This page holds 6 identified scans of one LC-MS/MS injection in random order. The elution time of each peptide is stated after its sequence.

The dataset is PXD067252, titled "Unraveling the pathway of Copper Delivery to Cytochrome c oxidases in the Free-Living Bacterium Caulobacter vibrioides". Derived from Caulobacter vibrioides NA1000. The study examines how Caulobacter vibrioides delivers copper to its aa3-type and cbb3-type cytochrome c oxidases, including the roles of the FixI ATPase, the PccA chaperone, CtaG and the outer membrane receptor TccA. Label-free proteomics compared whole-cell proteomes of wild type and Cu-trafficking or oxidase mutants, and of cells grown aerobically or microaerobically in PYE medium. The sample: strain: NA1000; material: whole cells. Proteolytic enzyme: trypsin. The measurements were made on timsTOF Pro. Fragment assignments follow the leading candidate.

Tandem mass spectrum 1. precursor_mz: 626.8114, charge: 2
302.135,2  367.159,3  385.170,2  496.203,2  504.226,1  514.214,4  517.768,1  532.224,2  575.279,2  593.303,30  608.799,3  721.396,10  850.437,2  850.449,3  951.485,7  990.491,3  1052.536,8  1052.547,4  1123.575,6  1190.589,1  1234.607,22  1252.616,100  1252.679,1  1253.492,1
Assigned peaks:
593.303 y5+
721.396 y6+
850.437 y7+
951.485 y8+
1052.536 y9+
1123.575 y10+
302.135 b3+
532.224 b5+
517.768 y9-H2O++
385.170 b4-H2O+
514.214 b5-H2O+
504.226 a5+
1252.616 p+
Candidate: EATTEKPGTYR, probability 99%
tR = 32.5 min

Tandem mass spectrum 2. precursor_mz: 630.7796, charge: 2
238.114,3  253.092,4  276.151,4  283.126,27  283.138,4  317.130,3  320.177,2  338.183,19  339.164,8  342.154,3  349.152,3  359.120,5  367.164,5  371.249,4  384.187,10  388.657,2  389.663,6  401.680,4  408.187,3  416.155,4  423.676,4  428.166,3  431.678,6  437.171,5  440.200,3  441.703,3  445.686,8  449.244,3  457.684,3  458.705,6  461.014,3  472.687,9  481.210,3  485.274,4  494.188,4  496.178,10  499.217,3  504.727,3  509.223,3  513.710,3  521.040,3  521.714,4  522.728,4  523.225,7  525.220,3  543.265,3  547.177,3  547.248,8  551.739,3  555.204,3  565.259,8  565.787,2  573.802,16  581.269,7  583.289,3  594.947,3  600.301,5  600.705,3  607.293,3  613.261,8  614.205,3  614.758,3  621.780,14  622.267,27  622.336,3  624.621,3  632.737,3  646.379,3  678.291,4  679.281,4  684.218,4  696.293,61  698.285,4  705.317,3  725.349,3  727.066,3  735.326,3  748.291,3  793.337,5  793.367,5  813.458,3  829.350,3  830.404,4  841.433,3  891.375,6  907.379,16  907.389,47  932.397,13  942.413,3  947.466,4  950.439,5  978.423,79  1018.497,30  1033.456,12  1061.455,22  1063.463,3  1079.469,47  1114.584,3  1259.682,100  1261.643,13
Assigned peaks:
283.126 y2+
565.259 y5+
338.183 b3+
581.269 b5+
696.293 b6+
793.337 b7+
907.389 b8+
978.423 b9+
1079.469 b10+
547.248 y5-H2O+
521.714 y9-H2O++
320.177 b3-H2O+
678.291 b6-H2O+
679.281 b6-NH3+
388.657 b7-NH3++
445.686 b8-NH3++
481.210 b9-NH3++
1061.455 b10-H2O+
621.780 p-H2O++
622.267 p-NH3++
253.092 int(HD)
283.138 int(PNA)
359.120 int(DQD)
384.187 int(PNAT)
496.178 int(HDQD)
Candidate: SLHDQDPNATY, probability 99%
tR = 19.2 min

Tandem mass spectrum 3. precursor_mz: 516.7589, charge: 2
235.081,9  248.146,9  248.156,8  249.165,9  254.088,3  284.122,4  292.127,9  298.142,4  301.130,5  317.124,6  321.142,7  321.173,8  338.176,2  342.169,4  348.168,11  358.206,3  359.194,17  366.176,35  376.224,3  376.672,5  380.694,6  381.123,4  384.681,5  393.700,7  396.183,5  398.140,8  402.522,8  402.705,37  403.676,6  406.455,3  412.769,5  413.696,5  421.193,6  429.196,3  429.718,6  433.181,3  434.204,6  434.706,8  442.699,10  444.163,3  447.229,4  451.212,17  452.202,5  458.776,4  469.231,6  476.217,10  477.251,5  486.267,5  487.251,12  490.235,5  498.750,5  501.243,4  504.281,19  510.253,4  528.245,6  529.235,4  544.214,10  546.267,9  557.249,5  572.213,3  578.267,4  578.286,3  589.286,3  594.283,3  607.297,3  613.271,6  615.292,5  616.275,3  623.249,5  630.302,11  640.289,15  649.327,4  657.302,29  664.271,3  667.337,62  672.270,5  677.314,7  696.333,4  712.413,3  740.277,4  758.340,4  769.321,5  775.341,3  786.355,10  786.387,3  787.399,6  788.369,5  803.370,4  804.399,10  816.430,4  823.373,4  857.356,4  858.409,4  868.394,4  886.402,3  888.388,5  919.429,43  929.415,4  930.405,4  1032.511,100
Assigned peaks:
248.156 y2+
376.224 y3+
504.281 y4+
667.337 y5+
804.399 y6+
402.705 y6++
919.429 y7+
366.176 b3+
529.235 b4+
657.302 b5+
886.402 b7+
358.206 y3-H2O+
359.194 y3-NH3+
486.267 y4-H2O+
487.251 y4-NH3+
649.327 y5-H2O+
786.387 y6-H2O+
393.700 y6-H2O++
451.212 y7-H2O++
348.168 b3-H2O+
868.394 b7-H2O+
434.706 b7-H2O++
338.176 a3+
501.243 a4+
858.409 a7+
1032.511 p+
292.127 int(YQ)
301.130 int(HY)
544.214 int(DHYQ)
557.249 int(HYQQ)
Candidate: LDHYQQTK, probability 99%
tR = 11.2 min

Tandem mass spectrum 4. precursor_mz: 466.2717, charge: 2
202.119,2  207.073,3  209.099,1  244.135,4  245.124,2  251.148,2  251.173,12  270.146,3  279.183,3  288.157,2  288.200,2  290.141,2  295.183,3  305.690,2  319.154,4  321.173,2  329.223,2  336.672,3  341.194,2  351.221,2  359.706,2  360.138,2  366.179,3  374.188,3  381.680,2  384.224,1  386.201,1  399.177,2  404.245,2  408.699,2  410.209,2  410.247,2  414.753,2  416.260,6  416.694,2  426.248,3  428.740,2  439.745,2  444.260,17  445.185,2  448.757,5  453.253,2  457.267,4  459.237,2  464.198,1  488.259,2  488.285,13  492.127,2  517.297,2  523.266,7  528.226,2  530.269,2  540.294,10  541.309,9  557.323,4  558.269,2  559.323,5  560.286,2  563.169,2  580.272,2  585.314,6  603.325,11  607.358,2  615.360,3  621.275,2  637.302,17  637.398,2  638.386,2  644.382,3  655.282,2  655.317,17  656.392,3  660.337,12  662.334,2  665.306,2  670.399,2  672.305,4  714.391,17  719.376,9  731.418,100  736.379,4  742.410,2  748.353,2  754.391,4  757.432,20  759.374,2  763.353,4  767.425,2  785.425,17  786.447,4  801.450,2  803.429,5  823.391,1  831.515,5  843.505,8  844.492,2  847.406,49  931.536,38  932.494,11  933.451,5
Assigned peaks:
488.285 y4+
644.382 y5+
731.418 y6+
844.492 y7+
288.157 b3+
444.260 b4+
541.309 b5+
785.425 b7+
714.391 y6-NH3+
270.146 b3-H2O+
426.248 b4-H2O+
767.425 b7-H2O+
416.260 a4+
757.432 a7+
457.267 p-H2O++
931.536 p+
341.194 int(SRP)
Candidate: SLSRPPFK, probability 99%
tR = 20.7 min

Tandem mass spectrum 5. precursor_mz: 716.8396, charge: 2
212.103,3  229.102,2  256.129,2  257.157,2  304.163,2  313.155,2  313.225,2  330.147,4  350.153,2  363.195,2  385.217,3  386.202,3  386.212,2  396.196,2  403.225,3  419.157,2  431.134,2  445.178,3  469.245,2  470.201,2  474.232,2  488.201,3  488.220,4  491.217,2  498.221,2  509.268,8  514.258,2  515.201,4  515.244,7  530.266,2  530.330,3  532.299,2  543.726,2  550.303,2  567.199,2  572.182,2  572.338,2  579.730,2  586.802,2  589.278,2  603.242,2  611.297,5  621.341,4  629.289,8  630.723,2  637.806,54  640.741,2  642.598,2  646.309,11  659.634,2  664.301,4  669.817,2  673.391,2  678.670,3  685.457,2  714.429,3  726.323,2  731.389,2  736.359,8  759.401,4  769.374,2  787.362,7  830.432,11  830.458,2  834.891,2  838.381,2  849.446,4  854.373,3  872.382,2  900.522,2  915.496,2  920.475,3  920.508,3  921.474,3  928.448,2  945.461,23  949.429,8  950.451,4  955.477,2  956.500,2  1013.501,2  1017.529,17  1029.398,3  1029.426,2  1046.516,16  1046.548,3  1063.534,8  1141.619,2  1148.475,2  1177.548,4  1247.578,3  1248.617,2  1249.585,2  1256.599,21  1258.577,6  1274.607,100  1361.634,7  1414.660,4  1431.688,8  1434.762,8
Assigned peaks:
403.225 y3+
646.309 y5+
759.401 y6+
830.432 y7+
945.461 y8+
1046.516 y9+
1177.548 y10+
589.278 y10++
1274.607 y11+
637.806 y11++
1361.634 y12+
256.129 b3+
488.220 b5+
603.242 b6+
787.362 b8+
385.217 y3-H2O+
386.202 y3-NH3+
514.258 y4-H2O+
515.244 y4-NH3+
629.289 y5-NH3+
928.448 y8-NH3+
1256.599 y11-H2O+
470.201 b5-H2O+
229.102 int(PM)
330.147 int(PMT)
419.157 int(MTDA)
Candidate: ASPMTDALNEQQK, probability 99%
tR = 41.8 min

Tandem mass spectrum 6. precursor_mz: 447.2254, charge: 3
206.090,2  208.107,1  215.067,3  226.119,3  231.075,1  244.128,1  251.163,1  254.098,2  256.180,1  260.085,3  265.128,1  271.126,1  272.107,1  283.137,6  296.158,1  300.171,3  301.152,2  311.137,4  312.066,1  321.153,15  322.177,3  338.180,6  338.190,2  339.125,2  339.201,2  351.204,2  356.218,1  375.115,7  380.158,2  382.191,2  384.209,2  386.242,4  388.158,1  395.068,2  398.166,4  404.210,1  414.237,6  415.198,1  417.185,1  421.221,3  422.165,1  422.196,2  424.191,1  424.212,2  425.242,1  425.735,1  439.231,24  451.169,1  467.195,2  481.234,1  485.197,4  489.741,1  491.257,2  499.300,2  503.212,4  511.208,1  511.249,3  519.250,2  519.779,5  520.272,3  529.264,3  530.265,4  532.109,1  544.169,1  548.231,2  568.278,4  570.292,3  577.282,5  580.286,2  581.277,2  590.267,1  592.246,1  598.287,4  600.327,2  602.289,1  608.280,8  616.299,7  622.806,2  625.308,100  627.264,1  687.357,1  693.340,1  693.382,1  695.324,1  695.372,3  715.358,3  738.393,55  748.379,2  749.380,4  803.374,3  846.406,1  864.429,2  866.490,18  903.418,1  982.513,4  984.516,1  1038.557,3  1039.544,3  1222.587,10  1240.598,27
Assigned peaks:
338.180 y2+
439.231 y3+
625.308 y4+
738.393 y5+
866.490 y6+
491.257 y7++
1038.557 y8+
519.779 y8++
577.282 y9++
1240.598 y10+
602.289 b6+
715.358 b7+
321.153 y2-NH3+
421.221 y3-H2O+
422.196 y3-NH3+
608.280 y4-NH3+
425.242 y6-NH3++
511.249 y8-NH3++
568.278 y9-H2O++
1222.587 y10-H2O+
244.128 int(DK)
300.171 int(IW)
301.152 int(GDK)
375.115 int(SDGD)
414.237 int(GDKI)
Candidate: VSDGDKIWTYR, probability 99%
tR = 27.5 min